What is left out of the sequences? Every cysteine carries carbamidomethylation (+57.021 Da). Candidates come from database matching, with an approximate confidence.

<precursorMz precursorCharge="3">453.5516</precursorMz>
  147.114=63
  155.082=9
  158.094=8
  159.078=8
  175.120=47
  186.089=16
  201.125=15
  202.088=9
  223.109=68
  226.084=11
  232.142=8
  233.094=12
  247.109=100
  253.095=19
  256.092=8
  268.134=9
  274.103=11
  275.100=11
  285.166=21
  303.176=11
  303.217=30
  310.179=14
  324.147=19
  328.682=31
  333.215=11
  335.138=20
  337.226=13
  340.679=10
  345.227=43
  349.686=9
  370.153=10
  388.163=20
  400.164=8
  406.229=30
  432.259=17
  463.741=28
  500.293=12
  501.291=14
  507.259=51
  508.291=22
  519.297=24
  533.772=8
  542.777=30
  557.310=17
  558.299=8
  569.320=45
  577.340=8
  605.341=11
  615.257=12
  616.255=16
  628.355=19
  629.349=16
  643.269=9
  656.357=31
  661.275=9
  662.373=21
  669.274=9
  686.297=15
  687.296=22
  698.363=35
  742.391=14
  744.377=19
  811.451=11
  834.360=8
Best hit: (pyro)-QYASDLEHEKR
ID confidence: near certain
Alternatives: n/a
Modified residues: cyclisation to pyroglutamate on the N-terminus
Elemental formula: C58H87N17O21
Matched intensity: 38%
Neutral mass: 1357.633 Da
Ion assignments:
y1 175.12
y2 303.22
y3 432.26
y4 569.32
y4(2+) 285.17
y5 698.36
y5(2+) 349.69
y6 811.45
y6(2+) 406.23
y7(2+) 463.74
y8(2+) 507.26
y9(2+) 542.78
y1-NH3 158.09
y5-H2O(2+) 340.68
y9-H2O(2+) 533.77
a2 247.11
internal ASD 274.10

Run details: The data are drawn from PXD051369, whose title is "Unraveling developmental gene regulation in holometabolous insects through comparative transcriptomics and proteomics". This one is from Bombyx mori. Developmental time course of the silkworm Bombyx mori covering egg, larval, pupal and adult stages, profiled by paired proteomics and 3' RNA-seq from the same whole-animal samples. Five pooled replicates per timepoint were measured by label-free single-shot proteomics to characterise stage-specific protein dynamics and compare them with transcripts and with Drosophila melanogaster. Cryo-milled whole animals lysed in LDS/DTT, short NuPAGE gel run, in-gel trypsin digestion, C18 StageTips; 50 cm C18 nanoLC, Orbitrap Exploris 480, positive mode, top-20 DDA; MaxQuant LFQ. Conditions of this sample: material: whole animal; time: egg, freshly laid (white); stage: egg. Peptides were produced with trypsin as the protease. Data were collected with HCD fragmentation on Orbitrap Exploris 480.